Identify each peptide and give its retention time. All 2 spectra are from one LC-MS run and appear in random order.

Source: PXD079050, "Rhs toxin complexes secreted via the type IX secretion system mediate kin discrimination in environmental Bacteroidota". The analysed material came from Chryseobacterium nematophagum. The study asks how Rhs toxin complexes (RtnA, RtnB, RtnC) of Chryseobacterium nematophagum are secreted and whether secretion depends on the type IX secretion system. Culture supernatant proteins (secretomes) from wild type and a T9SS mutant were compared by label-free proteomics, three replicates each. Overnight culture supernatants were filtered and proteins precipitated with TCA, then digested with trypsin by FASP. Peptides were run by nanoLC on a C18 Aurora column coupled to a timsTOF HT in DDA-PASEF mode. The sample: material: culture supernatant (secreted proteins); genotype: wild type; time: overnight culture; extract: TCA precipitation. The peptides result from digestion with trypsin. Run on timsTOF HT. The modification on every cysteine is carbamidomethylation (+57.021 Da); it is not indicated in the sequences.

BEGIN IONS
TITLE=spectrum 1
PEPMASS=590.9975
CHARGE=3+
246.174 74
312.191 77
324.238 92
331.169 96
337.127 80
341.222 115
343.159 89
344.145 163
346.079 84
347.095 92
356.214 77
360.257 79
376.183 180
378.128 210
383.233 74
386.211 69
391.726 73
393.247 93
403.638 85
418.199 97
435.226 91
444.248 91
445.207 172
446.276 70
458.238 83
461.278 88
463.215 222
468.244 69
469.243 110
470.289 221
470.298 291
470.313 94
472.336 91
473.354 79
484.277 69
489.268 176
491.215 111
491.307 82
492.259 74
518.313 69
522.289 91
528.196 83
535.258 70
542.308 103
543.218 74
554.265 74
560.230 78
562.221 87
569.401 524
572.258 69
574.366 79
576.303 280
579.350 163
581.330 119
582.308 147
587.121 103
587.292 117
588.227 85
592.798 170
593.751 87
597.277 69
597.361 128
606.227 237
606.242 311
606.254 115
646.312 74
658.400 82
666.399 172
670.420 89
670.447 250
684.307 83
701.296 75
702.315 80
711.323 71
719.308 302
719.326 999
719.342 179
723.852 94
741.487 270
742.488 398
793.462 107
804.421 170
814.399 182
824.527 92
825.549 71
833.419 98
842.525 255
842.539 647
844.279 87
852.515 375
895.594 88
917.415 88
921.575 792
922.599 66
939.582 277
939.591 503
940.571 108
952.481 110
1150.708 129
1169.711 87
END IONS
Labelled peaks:
569.401	y5
670.447	y6
741.487	y7
842.539	y8
939.591	y9
470.298	y9 2+
344.145	b3
491.215	b4
719.326	b6
824.527	y8-H2O
921.575	y9-H2O
814.399	b7-H2O
312.191	int. IPT
378.128	int. N[Deamidated]DF
468.244	int. PTATP
489.268	int. FLDI
581.330	int. PTATPL
Leading candidate: IN[Deamidated]DFLDIPTATPLIVK
Estimated confidence: 0.95
Other contenders: none found
RT: 60.9 min

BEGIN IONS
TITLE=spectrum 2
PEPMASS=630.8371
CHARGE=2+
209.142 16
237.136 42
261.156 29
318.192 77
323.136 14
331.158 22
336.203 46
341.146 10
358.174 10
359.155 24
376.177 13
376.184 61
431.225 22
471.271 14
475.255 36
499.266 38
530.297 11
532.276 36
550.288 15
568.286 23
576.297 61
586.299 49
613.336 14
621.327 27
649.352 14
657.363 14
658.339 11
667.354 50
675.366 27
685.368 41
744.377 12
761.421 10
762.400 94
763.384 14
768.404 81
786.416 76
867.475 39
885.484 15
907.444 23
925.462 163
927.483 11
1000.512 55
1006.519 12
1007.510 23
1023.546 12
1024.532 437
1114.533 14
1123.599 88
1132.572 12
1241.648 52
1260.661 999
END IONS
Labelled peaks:
261.156	y2
376.184	y3
475.255	y4
576.297	y5
675.366	y6
762.400	y7
925.462	y8
1024.532	y9
1123.599	y10
237.136	b2
336.203	b3
499.266	b4
586.299	b5
685.368	b6
786.416	b7
885.484	b8
1000.512	b9
358.174	y3-H2O
359.155	y3-NH3
657.363	y6-H2O
658.339	y6-NH3
1006.519	y9-H2O
1007.510	y9-NH3
318.192	b3-H2O
568.286	b5-H2O
667.354	b6-H2O
768.404	b7-H2O
867.475	b8-H2O
209.142	a2
471.271	a4
1260.661	precursor
Leading candidate: HVVYSVTVN[Deamidated]NK
Estimated confidence: 0.98
Other contenders: none found
RT: 24.7 min